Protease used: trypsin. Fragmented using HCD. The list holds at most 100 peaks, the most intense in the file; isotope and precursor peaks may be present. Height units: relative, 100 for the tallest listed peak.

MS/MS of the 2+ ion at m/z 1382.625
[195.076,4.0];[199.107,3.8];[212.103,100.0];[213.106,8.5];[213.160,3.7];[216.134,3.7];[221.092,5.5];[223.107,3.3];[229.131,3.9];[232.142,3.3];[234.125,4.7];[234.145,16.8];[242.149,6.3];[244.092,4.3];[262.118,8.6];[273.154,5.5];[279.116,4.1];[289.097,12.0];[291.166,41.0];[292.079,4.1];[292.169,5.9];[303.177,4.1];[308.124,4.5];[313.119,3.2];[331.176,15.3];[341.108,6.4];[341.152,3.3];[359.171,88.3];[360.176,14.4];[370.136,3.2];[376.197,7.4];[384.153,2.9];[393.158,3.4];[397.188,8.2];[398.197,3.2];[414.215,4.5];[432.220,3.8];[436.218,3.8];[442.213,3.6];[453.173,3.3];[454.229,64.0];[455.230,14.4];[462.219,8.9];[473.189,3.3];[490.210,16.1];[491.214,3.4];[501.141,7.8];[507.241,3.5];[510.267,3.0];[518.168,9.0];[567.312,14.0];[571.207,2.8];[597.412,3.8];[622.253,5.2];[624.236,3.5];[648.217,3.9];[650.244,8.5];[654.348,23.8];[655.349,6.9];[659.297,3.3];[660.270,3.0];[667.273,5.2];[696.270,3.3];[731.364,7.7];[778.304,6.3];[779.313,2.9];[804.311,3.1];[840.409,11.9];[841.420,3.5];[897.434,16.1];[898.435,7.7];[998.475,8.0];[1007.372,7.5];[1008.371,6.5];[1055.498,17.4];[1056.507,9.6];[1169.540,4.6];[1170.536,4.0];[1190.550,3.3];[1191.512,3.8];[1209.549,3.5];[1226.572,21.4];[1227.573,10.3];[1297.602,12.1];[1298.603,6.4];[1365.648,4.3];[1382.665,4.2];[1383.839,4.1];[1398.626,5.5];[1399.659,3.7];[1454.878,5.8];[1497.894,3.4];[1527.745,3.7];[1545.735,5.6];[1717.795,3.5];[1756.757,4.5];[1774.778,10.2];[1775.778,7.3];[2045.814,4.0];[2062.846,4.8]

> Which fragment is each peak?
234.145 is y2 | 291.166 is y3 | 454.229 is y4 | 567.312 is y5 | 654.348 is y6 | 840.409 is y8 | 897.434 is y9 | 998.475 is y10 | 1055.498 is y11 | 1169.540 is y12 | 1226.572 is y13 | 1297.602 is y14 | 1398.626 is y15 | 1545.735 is y16 | 1774.778 is y19 | 2062.846 is y21 | 213.160 is b2 | 216.134 is y2-H2O | 273.154 is y3-H2O | 436.218 is y4-H2O | 1209.549 is y13-NH3 | 1756.757 is y19-H2O | 244.092 is int(GGE) | 308.124 is int(YGS) | 359.171 is int(PNF) | 393.158 is int(NFM) | 490.210 is int(PNFM) | 650.244 is int(PNFMC[+57.0215]) | 778.304 is int(PNFMC[+57.0215]Q) | 292.169 is y3 M+1 | 360.176 is int(PNF) M+1 | 455.230 is y4 M+1 | 491.214 is int(PNFM) M+1 | 655.349 is y6 M+1 | 779.313 is int(PNFMC[+57.0215]Q) M+1 | 841.420 is y8 M+1 | 898.435 is y9 M+1 | 1056.507 is y11 M+1 | 1170.536 is y12 M+1 | 1227.573 is y13 M+1 | 1298.603 is y14 M+1 | 1775.778 is y19 M+1

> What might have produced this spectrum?
VIPNFMC[+57.0215]QGGDFTAGNGTGGESIYGSK (prob. 99%)

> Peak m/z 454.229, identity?
At m/z 454.229: y4, corresponding to the last 4 residues (YGSK), charge 1+.